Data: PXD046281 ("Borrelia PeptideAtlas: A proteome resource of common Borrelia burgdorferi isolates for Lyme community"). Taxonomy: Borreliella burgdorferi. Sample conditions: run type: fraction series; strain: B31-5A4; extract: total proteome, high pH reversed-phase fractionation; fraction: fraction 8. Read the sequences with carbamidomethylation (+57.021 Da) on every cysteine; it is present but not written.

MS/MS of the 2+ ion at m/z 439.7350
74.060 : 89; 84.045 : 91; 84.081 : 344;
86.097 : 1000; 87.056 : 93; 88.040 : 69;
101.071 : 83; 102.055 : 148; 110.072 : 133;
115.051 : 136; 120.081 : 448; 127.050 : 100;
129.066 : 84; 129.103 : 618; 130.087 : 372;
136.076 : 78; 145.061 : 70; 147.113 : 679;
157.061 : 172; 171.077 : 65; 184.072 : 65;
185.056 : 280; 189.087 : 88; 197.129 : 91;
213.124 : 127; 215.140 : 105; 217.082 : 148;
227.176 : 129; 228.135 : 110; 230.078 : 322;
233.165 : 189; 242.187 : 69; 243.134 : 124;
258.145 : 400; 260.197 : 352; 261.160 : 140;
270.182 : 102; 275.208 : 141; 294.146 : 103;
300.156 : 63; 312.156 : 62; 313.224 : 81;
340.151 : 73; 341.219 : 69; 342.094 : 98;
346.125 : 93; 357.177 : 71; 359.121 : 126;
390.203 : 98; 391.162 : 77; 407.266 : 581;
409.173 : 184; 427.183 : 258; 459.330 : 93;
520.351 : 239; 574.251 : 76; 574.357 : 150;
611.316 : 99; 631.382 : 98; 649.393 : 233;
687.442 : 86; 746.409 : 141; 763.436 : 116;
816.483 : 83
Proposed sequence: N(+0.98)NEIFLK 0.70; NN(+0.98)EIFLK 0.25
The peaks do not settle the modification site.
Peak identities for the leading candidate: 84.045 immonium E-H2O, 84.081 immonium K-NH3, 86.097 immonium L/I, 87.056 immonium N, 88.040 a(1), 102.055 immonium E, 120.081 immonium F, 129.103 y(1)-H2O, 130.087 y(1)-NH3, 147.113 y(1), 215.140 int(EI-CO), 230.078 b(2), 233.165 int(IF-CO), 242.187 y(2)-H2O, 243.134 int(EI), 260.197 y(2), 261.160 int(IF), 342.094 b(3)-NH3, 357.177 int(NEI), 359.121 b(3), 390.203 int(EIF), 407.266 y(3), 520.351 y(4), 631.382 y(5)-H2O, 649.393 y(5), 746.409 y(6)-NH3, 763.436 y(6)